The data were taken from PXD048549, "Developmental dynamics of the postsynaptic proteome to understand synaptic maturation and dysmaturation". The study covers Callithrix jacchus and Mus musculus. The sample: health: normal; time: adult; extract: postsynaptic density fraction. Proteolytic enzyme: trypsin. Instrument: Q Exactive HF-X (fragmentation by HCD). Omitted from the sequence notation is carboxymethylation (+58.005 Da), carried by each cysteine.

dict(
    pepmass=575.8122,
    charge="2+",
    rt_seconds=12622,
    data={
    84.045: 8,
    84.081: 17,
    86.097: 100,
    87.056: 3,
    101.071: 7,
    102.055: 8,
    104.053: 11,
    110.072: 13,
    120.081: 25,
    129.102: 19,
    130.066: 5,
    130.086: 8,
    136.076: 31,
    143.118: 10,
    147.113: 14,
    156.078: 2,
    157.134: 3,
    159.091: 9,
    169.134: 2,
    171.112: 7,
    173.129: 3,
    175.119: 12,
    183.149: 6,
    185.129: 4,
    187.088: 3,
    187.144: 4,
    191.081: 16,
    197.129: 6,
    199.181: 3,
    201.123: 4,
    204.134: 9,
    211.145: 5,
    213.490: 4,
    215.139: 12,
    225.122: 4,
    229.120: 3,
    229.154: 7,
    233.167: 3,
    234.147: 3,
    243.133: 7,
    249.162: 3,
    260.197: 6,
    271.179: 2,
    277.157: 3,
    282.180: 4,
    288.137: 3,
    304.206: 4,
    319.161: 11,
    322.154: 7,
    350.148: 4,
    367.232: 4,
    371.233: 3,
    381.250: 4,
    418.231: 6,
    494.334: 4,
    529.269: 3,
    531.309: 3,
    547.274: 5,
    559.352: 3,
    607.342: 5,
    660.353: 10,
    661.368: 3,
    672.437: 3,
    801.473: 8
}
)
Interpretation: YWELAVELK
Estimated confidence: almost certain, 99%
Not ruled out: n/a
Molecular formula: C56H83N11O15 | Matched intensity: 47% | Cleavages seen: 5 of 8 | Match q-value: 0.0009 | Organism: Callithrix jacchus | Precursor neutral mass: 1149.610 Da | Residues whose order the peaks leave open: Y1-W2, A5-E7
Ion assignments: 147.113 (y1), 260.197 (y2), 559.352 (y5), 672.437 (y6), 801.473 (y7), 350.148 (b2), 129.102 (y1-H2O), 130.086 (y1-NH3), 371.233 (y3-H2O), 322.154 (a2), 84.045 (immonium E-H2O), 84.081 (immonium K-NH3), 86.097 (immonium L/I), 102.055 (immonium E), 136.076 (immonium Y), 159.091 (immonium W)